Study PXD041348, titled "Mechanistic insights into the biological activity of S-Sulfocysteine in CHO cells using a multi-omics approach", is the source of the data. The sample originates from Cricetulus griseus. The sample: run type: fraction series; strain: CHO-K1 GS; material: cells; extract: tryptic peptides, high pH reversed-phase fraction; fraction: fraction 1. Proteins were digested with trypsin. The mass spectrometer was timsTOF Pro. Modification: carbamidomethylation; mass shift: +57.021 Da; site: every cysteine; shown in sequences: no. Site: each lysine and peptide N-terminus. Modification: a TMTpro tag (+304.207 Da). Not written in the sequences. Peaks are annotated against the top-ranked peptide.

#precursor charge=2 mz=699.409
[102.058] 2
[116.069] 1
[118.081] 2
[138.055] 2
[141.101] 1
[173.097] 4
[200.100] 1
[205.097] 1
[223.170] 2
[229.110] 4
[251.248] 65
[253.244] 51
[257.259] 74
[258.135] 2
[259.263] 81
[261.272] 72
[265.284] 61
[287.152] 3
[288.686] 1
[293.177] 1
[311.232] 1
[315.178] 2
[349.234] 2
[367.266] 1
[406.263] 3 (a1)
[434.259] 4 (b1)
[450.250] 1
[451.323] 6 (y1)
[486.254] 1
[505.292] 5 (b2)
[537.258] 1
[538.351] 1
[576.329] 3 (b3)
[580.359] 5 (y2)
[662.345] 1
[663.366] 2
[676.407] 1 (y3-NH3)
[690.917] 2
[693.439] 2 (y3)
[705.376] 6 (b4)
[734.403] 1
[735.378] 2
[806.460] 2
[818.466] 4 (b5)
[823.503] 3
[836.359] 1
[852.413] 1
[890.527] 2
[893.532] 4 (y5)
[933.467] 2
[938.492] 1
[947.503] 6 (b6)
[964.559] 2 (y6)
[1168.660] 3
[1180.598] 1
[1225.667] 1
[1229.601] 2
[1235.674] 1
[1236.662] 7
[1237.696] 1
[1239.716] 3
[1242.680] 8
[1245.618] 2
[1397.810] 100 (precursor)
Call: EAAELEK
How sure: 90%
Modified residues: only the fixed ones
Formula: C49[13C]14H106N10[15N]4O20
Explained intensity: 23%
Bond coverage: 6 of 6
Measured neutral mass: 1396.803 Da
Order not shown by the fragments: none